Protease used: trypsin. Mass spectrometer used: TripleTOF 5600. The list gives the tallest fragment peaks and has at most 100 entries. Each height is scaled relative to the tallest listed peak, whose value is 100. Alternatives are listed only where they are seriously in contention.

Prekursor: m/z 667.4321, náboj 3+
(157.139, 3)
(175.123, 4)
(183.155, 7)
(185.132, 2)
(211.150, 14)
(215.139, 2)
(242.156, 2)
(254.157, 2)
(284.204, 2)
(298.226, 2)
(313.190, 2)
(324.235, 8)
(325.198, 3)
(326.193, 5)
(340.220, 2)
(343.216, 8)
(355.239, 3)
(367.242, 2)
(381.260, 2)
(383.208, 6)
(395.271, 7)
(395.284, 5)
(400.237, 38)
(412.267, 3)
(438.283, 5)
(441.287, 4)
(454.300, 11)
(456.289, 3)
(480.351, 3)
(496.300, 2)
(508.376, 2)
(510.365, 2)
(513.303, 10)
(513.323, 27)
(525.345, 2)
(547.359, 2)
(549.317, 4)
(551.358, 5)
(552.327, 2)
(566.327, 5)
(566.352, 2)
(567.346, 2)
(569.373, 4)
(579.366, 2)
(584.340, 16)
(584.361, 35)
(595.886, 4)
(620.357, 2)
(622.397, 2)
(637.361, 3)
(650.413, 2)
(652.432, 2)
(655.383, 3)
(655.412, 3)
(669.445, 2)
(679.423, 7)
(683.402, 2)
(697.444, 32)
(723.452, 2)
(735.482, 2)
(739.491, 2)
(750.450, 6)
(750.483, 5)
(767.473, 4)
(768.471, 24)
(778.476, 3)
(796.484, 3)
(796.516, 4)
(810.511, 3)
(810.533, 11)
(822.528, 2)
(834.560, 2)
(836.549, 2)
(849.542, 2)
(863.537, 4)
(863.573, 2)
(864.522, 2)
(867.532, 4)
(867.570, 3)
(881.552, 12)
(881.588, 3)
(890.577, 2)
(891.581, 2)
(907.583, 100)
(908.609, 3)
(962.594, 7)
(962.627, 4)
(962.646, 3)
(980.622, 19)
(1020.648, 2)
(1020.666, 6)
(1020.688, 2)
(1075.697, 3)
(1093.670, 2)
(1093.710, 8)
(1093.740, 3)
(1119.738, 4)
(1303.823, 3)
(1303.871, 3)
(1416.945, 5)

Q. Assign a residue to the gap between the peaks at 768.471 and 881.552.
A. The match is leucine or isoleucine (L/I): gap 113.081, residue mass 113.084.

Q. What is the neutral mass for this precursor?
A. 1999.274 Da = 3 × (m/z − 1.00728).

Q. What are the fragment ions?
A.
* 175.123 = y1
* 343.216 = y3
* 400.237 = y4
* 513.323 = y5
* 584.361 = y6
* 697.444 = y7
* 810.511 = y8
* 907.583 = y9
* 454.300 = y9²⁺
* 1020.648 = y10
* 1119.738 = y11
* 652.432 = y13²⁺
* 185.132 = b2
* 355.239 = b4
* 456.289 = b5
* 569.373 = b6
* 768.471 = b8
* 881.552 = b9
* 980.622 = b10
* 1093.710 = b11
* 1303.823 = b13
* 1416.945 = b14
* 383.208 = y4-NH3
* 496.300 = y5-NH3
* 438.283 = b5-H2O
* 551.358 = b6-H2O
* 679.423 = b7-H2O
* 750.450 = b8-H2O
* 863.537 = b9-H2O
* 864.522 = b9-NH3
* 962.594 = b10-H2O
* 1075.697 = b11-H2O
* 313.190 = internal LQA
* 324.235 = internal IPL
* 395.271 = internal PLLA

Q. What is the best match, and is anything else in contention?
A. LALGTLQALVIPLLALGPAR
Est. probability: 0.99
Other candidates: -

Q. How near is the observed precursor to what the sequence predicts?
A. Computed m/z 667.4259, giving +9.3 ppm error.